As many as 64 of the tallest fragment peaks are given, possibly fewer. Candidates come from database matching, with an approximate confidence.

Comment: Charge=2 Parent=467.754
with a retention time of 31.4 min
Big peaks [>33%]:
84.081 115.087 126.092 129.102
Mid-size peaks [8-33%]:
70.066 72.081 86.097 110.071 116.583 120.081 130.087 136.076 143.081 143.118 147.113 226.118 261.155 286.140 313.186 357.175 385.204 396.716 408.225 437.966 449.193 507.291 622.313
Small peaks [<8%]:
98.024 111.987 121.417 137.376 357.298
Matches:
- AAK(+42.01)DVFNK - 0.99
Theoretical neutral mass: 933.4920 Da
Matched intensity: 72%
Bond coverage: 6 of 7
Protein's organism: Mus musculus
Observed mass: 933.493 Da
Peak assignments:
72.081  imm(V)
84.081  imm(K-17)
115.087  a2
120.081  imm(F)
126.092  imm(K(ac)-17)
129.102  y1-18
130.087  y1-17
143.081  b2
143.118  imm(K(ac))
147.113  y1
261.155  y2
313.186  b3
357.175  internal AK(+42.01)D
396.716  y6(2+)
408.225  y3
507.291  y4
622.313  y5

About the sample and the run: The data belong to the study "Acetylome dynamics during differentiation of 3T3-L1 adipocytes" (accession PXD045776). The sample originates from Mus musculus. Experimental condition: strain: 3T3-L1; material: differentiating adipocyte cells; extract: acetyl-lysine peptide immunoaffinity enrichment. The digesting enzyme was trypsin. Which instrument? Q Exactive HF.